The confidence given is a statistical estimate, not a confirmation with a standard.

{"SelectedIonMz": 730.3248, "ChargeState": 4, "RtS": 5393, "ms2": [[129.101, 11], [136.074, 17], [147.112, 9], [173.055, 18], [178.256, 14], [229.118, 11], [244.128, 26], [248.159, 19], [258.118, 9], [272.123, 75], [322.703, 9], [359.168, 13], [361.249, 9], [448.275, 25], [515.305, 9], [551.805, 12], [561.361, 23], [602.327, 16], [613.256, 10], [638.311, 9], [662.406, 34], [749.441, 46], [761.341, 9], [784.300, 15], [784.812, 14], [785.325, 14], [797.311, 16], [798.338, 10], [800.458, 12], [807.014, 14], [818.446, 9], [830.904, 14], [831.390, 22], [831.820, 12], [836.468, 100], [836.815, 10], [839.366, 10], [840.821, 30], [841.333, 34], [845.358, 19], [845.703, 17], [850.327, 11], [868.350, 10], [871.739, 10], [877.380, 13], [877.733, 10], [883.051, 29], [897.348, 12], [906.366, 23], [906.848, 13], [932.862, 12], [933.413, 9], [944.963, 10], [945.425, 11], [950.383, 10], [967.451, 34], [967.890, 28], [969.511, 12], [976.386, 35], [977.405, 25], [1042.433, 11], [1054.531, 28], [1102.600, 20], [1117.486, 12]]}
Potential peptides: {"DGVLDSVTDQDSKDSTYSMSSTLSLTK plus a calcium ion in place of two protons (+37.947 Da), site not determined": 0.90}
Measured neutral mass: 2917.270 Da
Labelled peaks: 129.101 (y1-H2O) | 136.074 (Imm-Y) | 147.112 (y1) | 173.055 (b2) | 229.118 (int. LD) | 244.128 (a3) | 248.159 (y2) | 272.123 (b3) | 322.703 (y6-H2O^2+) | 448.275 (y4) | 561.361 (y5) | 662.406 (y6) | 749.441 (y7) | 807.014 (y22^3+) | 836.468 (y8) | 845.358 (y23^3+) | 883.051 (y24^3+) | 932.862 (b17^2+) | 976.386 (b18^2+) | 1054.531 (y10)

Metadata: Recorded for this sample: organism: Saccharomyces cerevisiae. Protease for the digest: trypsin. The spectra were recorded with HCD fragmentation.